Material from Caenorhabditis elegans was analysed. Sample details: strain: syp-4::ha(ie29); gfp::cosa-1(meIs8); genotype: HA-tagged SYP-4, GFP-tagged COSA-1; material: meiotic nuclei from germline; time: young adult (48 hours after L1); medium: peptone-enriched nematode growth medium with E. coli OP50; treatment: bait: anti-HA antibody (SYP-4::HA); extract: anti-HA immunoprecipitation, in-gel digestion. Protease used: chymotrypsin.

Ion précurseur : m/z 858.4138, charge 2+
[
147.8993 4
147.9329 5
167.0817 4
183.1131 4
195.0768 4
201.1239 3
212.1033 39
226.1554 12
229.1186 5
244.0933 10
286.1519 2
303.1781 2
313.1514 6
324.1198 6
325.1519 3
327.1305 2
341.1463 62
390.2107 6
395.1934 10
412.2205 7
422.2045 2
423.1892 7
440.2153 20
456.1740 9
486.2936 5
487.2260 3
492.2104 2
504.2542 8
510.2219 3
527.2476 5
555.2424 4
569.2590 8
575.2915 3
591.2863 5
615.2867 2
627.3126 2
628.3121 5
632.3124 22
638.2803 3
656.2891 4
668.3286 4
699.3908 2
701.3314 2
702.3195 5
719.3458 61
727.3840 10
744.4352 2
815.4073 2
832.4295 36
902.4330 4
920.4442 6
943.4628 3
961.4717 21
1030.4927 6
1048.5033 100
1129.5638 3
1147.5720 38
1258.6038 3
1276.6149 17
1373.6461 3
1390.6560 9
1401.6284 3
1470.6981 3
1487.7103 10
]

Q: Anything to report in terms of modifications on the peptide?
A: No, none.

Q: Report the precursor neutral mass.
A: 1714.813 Da, the result of (m/z minus 1.00728) times 2.

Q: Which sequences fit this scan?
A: LDPNEVSEISGANSRQ (prob. 99%)

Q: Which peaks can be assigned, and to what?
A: 201.1239 -> a2, 212.1033 -> internal-PN, 229.1186 -> b2, 244.0933 -> internal-NE, 286.1519 -> y2-NH3, 303.1781 -> y2, 327.1305 -> internal-DPN, 341.1463 -> internal-PNE, 390.2107 -> y3, 412.2205 -> a4, 422.2045 -> b4-H2O, 423.1892 -> b4-NH3, 440.2153 -> b4, 456.1740 -> internal-DPNE, 487.2260 -> y4-NH3, 504.2542 -> y4, 527.2476 -> internal-PNEVS, 569.2590 -> b5, 575.2915 -> y5, 615.2867 -> y6-NH3, 632.3124 -> y6, 656.2891 -> internal-PNEVSE, 668.3286 -> b6, 701.3314 -> y7-H2O, 702.3195 -> y7-NH3, 719.3458 -> y7, 815.4073 -> y8-NH3, 832.4295 -> y8, 943.4628 -> y9-H2O, 961.4717 -> y9, 1030.4927 -> y10-H2O, 1048.5033 -> y10, 1129.5638 -> y11-H2O, 1147.5720 -> y11, 1258.6038 -> y12-H2O, 1276.6149 -> y12, 1390.6560 -> y13, 1470.6981 -> y14-NH3, 1487.7103 -> y14

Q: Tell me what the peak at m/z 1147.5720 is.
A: m/z 1147.5720: y11, the last 11 residues (VSEISGANSRQ), charge 1+.